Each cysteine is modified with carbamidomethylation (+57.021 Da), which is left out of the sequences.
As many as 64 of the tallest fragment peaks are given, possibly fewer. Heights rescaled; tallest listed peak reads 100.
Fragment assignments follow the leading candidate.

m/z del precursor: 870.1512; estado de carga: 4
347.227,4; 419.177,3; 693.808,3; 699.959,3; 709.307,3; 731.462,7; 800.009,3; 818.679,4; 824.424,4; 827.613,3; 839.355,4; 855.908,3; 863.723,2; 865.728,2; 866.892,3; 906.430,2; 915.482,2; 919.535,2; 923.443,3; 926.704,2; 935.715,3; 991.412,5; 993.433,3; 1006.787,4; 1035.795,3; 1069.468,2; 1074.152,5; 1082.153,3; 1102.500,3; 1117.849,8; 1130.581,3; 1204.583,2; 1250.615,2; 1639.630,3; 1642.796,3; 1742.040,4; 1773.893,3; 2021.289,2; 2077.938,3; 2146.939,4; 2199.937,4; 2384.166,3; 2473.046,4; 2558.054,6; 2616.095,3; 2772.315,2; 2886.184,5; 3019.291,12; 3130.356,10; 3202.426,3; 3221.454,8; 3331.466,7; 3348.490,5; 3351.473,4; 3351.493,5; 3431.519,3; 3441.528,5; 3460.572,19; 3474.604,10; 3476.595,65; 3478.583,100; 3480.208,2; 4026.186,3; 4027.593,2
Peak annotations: no ion series assigned
Shortlist: none found
Observed mass: 3476.576 Da

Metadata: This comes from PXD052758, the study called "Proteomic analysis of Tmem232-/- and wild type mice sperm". The analysed material came from Mus musculus. Sample conditions: material: sperm from caudal epididymis; time: 8 weeks old; multiplexed genotypes: Tmem232 knockout and wild type. The digesting enzyme was trypsin. The mass spectrometer was timsTOF Pro. Multiply charged fragments may be listed at their singly charged m/z, since the data were charge-deconvoluted.